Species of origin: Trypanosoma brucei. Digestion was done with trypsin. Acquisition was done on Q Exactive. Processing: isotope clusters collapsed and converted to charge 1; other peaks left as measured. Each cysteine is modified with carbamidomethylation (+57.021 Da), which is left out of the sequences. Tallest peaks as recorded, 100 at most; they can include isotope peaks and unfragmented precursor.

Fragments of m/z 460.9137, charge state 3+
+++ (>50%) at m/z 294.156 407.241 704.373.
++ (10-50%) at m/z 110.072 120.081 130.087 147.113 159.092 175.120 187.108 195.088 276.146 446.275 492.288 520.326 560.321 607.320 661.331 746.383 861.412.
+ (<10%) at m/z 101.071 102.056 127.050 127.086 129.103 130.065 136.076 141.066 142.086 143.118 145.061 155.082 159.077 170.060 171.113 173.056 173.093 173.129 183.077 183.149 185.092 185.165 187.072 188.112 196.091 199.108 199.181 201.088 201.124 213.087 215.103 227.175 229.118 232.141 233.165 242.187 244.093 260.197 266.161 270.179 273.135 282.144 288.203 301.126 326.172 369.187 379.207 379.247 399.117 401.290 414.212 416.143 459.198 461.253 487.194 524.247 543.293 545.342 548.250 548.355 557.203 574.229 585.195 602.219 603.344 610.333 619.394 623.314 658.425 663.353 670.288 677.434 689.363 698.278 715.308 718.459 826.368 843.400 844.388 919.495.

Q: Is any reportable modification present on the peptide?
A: Yes, this peptide has deamidation on N6.

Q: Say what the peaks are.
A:
m/z 102.056: imm E
m/z 110.072: imm H
m/z 129.103: y1-H2O
m/z 130.087: y1-NH3
m/z 145.061: internal-N[Deamidated]G-CO
m/z 147.113: y1
m/z 159.077: internal-GE-CO
m/z 159.092: imm W
m/z 173.056: internal-N[Deamidated]G
m/z 187.072: internal-GE
m/z 195.088: b2
m/z 196.091: b2 13C
m/z 199.181: internal-LL-CO
m/z 201.124: internal-LN[Deamidated]-CO
m/z 227.175: internal-LL
m/z 229.118: internal-LN[Deamidated]
m/z 242.187: y2-H2O
m/z 244.093: internal-EN
m/z 260.197: y2
m/z 266.161: a3
m/z 270.179: internal-GVL
m/z 276.146: b3-H2O
m/z 294.156: b3
m/z 379.247: a4
m/z 407.241: b4
m/z 414.212: internal-NWL
m/z 416.143: internal-N[Deamidated]GEN
m/z 446.275: y3
m/z 487.194: internal-GENW
m/z 520.326: b5
m/z 543.293: y4-NH3
m/z 560.321: y4
m/z 689.363: y5
m/z 746.383: y6
m/z 843.400: y7-H2O
m/z 844.388: y7-NH3
m/z 861.412: y7

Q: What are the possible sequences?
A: HGVLLN[Deamidated]GENWLK [99%]